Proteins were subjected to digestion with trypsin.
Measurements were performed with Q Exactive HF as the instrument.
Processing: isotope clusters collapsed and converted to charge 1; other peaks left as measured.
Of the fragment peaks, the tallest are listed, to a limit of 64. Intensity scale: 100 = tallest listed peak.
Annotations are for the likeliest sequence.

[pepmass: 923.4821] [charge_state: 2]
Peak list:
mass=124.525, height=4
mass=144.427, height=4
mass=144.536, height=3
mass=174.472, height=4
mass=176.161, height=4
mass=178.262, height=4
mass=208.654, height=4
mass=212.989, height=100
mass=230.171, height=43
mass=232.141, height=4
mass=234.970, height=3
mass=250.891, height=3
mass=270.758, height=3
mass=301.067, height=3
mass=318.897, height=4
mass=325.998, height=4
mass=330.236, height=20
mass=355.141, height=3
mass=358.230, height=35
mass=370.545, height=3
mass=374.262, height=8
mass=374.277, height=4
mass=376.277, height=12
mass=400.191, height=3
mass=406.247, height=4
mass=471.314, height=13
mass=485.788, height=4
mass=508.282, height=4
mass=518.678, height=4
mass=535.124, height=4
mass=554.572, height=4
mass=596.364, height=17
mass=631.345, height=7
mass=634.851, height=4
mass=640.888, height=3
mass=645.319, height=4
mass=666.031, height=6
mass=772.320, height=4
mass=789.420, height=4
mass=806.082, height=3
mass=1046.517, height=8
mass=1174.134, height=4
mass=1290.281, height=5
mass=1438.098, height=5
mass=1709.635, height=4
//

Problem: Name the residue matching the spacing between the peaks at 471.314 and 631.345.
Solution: Observed difference: 160.031. Matching residue: cysteine (C) with carbamidomethylation. Residue mass: 160.031.

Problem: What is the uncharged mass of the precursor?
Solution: By the relation M = (m/z − 1.00728) × 2, M is 1844.950 Da.

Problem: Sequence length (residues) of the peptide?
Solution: The peptide is 12 residues long.

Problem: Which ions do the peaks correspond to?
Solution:
ion	m/z
whole tag	230.171
a1+	330.236
b1+	358.230
y1+	376.277
b2+	471.314
y3+	596.364
b3+	631.345
b5+	789.420
b7+	1046.517

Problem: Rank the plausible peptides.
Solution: [TMT6plex]-QLC[Carbamidomethyl]TGEQGFGYK[TMT6plex] (99%)

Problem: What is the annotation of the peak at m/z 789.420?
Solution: The peak at m/z 789.420 comes from b5+, that is, the first 5 residues (QLCTG), charge 1+.

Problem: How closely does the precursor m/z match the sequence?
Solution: We calculate m/z 923.4821, so the error is 0.0 ppm.